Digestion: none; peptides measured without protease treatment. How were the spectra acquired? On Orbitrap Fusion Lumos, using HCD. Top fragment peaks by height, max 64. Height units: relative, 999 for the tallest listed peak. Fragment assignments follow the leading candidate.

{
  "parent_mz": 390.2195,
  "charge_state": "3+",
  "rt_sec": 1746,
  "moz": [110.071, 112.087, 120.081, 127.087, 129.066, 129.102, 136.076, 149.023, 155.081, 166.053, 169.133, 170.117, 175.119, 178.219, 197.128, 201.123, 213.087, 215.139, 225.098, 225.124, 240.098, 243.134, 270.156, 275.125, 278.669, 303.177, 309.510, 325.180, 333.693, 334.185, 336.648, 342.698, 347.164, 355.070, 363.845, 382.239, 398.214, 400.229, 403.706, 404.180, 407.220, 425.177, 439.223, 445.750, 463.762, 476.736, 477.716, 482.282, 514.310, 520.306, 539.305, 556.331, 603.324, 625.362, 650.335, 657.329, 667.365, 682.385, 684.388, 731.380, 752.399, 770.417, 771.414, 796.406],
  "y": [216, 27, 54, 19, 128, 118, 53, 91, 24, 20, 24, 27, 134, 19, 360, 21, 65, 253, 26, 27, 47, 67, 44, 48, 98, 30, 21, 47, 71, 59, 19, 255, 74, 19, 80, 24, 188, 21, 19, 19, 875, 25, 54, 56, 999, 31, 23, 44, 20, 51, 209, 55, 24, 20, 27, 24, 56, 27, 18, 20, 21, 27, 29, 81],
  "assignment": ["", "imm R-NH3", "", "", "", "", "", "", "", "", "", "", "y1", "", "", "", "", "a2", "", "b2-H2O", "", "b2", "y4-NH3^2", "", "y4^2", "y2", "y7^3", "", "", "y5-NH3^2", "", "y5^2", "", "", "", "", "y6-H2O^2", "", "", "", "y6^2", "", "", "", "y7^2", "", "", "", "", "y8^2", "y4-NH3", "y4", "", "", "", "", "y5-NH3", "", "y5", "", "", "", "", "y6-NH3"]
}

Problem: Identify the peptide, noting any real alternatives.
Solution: EIIEQPRQR - 0.99